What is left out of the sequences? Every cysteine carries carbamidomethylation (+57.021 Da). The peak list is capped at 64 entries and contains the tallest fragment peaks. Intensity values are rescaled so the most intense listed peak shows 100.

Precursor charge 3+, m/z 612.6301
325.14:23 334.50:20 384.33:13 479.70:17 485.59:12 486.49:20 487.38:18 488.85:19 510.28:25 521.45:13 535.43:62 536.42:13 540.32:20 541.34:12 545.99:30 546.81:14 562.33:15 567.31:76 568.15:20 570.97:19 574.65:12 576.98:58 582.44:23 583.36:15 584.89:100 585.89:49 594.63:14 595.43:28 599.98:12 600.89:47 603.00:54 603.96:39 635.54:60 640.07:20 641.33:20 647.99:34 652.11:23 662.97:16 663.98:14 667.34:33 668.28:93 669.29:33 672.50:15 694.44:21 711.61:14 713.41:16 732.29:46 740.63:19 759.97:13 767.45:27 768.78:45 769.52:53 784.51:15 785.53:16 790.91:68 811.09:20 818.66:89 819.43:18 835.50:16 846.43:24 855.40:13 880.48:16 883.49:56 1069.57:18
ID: AEVGGVDRADVVTGYDGR
Assignment confidence: high, 99%
Lower-ranked matches: none
Theoretical neutral mass: 1834.8810 Da; Protein: Gbp1p (GBP1, Q39568); Residues: 164-181; Observed mass: 1834.868 Da; Termini: one end was not made by the enzyme; Order taken from the database: A1-E2, G5-R8, D10-V11, Y15-R18
Annotation:
  510.28 y4
  535.43 b11 2+
  545.99 y16 3+
  567.31 y5
  568.15 y5 iso1
  584.89 b12 2+
  635.54 b13 2+
  668.28 y6
  669.29 y6 iso1
  740.63 y14 2+
  767.45 y7
  768.78 y15 2+
  784.51 b8
  818.66 y16 2+
  855.40 b9
  1069.57 b11

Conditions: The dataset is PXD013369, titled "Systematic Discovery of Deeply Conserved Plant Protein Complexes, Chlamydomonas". Sample species: Chlamydomonas reinhardtii. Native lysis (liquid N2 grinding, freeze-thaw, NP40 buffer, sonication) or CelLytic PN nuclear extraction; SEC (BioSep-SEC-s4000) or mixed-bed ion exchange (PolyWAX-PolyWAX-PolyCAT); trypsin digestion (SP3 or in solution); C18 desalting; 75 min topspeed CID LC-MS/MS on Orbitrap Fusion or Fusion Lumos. Conditions of this sample: run type: fraction series; strain: UTEX 2337 (cell wall-less); material: whole cells; extract: nuclear extract (CelLytic PN kit); method: size exclusion fractionation (BioSep-SEC-s4000), Orbitrap Fusion; fraction: 34. For digestion, trypsin was used. Fragment m/z values are accurate only to about 0.5.